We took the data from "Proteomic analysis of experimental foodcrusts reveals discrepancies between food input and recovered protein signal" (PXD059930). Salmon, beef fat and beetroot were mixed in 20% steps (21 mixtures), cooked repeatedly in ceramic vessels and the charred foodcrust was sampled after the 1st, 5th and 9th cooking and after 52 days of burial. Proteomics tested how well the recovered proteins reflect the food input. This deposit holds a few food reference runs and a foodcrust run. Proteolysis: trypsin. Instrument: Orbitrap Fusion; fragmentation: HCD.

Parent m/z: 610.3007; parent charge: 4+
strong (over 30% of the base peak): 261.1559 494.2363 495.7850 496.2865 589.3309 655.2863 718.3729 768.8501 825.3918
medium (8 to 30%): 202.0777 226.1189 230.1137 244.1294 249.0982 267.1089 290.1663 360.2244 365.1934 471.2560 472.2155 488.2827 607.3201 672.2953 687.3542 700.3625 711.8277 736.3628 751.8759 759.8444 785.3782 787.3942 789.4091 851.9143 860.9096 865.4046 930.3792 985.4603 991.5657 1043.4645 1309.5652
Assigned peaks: 768.8501 is b13 2+; 589.3309 is y5; 261.1559 is y2; 718.3729 is y6; 494.2363 is b4; 825.3918 is b14 2+; 607.3201 is b5; 360.2244 is y3; 789.4091 is y7; 365.1934 is b3; 787.3942 is y14 2+; 736.3628 is b6; 751.8759 is y13 2+; 267.1089 is internal HE; 851.9143 is y15 2+; 860.9096 is b15 2+; 488.2827 is y4; 230.1137 is internal TQ; 865.4046 is b7; 700.3625 is y6-H2O; 249.0982 is internal HE-H2O; 687.3542 is y12 2+; 471.2560 is y4-NH3; 759.8444 is b13-H2O 2+; 472.2155 is internal ERAD; 244.1294 is y2-NH3
Ranked matches:
1) VQHELEEAEERADIAETQVNK: very high
Mods: none | Calculated mass: 2437.1721 Da | Explained intensity: 68% | Precursor neutral mass: 2437.174 Da